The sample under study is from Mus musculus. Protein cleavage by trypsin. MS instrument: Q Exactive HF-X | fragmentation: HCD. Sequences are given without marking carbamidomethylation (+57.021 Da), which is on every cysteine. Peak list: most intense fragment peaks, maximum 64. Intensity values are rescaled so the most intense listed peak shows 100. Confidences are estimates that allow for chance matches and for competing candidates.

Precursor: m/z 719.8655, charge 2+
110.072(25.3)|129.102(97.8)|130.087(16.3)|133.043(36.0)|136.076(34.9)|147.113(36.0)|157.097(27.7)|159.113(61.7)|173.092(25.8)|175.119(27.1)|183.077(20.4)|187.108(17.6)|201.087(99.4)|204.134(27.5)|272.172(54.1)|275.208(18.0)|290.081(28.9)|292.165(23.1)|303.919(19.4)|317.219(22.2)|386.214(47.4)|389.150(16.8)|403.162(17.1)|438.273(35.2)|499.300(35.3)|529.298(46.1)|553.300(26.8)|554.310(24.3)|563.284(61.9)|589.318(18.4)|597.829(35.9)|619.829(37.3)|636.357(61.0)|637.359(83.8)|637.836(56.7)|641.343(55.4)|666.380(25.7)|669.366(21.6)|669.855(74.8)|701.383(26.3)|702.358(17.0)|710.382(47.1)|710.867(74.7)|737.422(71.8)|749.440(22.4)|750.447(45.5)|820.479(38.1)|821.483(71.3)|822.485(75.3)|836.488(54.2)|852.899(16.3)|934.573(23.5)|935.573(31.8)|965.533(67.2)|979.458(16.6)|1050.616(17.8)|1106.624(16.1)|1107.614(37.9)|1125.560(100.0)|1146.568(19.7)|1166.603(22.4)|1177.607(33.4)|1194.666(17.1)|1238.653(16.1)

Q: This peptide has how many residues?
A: Number of residues: 12.

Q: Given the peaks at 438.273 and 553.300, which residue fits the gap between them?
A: Taking the difference yields 115.027, in agreement with aspartate (D), residue mass 115.027.

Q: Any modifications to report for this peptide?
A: No, none to report.

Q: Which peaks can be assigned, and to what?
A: y1 +K = 147.113; y2 +K = 275.208; y3 +Y = 438.273; y4 +D = 553.300; y5 +L = 666.380; y6 +A = 737.422; y7 +V = 836.488; y8 +E = 965.533; y9 +C = 1125.560; y9^2 = 563.284; y10 +I = 1238.653; y10^2 = 619.829; b2 +EA = 201.087; y1-H2O = 129.102; y1-NH3 = 130.087; b2-H2O = 183.077; a2 = 173.092; p-H2O^2 = 710.867; CEV internal = 389.150; immonium C(cam) = 133.043; immonium Y = 136.076

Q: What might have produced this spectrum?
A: EAICEVALDYKK
Reliability: near certain, 99%
Next best: none
Likely also present: VGSSGDIALHLNPR, 2+, precursor 718.39. Ions: b2 = 157.097; y1 = 175.119; y2 = 272.172; y3 = 386.214; y4 = 499.300; y5 = 636.357; y6 = 749.440; y7 = 820.479